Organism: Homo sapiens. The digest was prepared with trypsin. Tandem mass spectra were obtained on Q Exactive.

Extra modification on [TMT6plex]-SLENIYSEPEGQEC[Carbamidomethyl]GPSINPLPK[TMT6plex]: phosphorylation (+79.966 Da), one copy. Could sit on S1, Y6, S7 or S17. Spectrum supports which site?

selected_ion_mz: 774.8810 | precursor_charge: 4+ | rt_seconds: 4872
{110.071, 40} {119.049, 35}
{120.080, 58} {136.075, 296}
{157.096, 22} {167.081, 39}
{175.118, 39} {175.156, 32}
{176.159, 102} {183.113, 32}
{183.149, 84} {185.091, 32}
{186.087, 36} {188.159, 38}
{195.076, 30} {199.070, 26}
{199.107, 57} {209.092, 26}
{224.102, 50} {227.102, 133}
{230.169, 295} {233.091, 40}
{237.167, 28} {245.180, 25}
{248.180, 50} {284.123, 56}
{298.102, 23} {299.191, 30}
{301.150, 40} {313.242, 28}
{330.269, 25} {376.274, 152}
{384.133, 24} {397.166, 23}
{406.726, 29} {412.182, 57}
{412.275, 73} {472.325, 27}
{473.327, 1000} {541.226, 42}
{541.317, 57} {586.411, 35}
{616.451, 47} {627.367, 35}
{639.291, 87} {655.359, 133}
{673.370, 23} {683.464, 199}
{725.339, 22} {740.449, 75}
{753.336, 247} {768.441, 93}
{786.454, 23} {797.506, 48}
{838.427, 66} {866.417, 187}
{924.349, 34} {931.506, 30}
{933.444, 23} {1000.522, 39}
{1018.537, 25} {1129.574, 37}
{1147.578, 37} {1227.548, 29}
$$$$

Agreement with b3 at 639.291, b4 at 753.336 and b5 at 866.417 is found for S1 but not for Y6. The modification must be on S1, not on S7, to fit b3 at 639.291, b4 at 753.336 and b5 at 866.417. With the modification on S1 there is a fit to b3 at 639.291, b4 at 753.336 and b5 at 866.417; with it on S17 there is not. The location is S1: [TMT6plex]-S[Phospho]LENIYSEPEGQEC[Carbamidomethyl]GPSINPLPK[TMT6plex].

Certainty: 99%
Ion assignments:
- 376.27: y1
- 473.33: y2
- 237.17: y2²⁺
- 586.41: y3
- 683.46: y4
- 797.51: y5
- 397.17: b1
- 639.29: b3
- 753.34: b4
- 866.42: b5
- 412.28: b2-H3PO4
- 541.32: b3-H3PO4
- 655.36: b4-H3PO4
- 768.44: b5-H3PO4
- 931.51: b6-H3PO4
- 1018.54: b7-H3PO4
- 1147.58: b8-H3PO4
- 1227.55: b8-H2O
- 725.34: a4
- 838.43: a5
- 157.10: int(PS-CO)
- 167.08: int(PS-H2O)
- 185.09: int(PS)
- 186.09: int(GQ)
- 199.11: int(EP-CO)
- 209.09: int(EP-H2O)
- 227.10: int(EP)
- 284.12: int(PEG)
- 412.18: int(PEGQ)
- 541.23: int(PEGQE)
- 136.08: immonium Y
- 230.17: whole tag